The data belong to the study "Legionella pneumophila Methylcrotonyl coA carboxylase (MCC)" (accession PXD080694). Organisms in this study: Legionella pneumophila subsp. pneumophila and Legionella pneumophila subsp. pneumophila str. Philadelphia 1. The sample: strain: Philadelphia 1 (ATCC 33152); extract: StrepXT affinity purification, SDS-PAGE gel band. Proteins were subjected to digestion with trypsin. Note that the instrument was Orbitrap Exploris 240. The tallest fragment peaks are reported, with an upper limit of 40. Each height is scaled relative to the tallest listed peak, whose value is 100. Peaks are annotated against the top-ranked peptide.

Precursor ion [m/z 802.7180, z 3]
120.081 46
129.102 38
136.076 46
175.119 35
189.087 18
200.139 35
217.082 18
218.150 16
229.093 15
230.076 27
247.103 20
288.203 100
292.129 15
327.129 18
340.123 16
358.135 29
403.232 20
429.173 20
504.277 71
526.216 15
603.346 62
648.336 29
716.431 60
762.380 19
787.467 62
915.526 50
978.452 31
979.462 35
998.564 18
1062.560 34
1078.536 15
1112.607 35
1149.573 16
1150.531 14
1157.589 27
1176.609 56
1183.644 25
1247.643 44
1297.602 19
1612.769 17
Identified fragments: 218.150 [y2 +KA], 648.336 [y6], 762.380 [y7 +N], 978.452 [y9 +SE], 1612.769 [y15], 217.082 [b2 +ES], 200.139 [y2-H2O], 327.129 [b4-H2O], 1150.531 [b12-H2O], 1297.602 [b13-H2O], 189.087 [a2], 120.081 [imm. F], 136.076 [imm. Y], 979.462 [y9 isotope]
Candidate: ESGAQAIHPGYGFLSENPDFAKA 90%
Mods: none | Molecular formula: C108H156N28O35 | Theoretical neutral mass: 2405.1288 Da | Backbone bonds with an ion: 6 of 22 | Protein's organism: Legionella pneumophila | Observed mass: 2405.132 Da | Peptide ends: one end was not made by the enzyme | Residues whose order the peaks leave open: E1-S2, G3-H8, P9-L14, S15-E16, P18-A21, K22-A23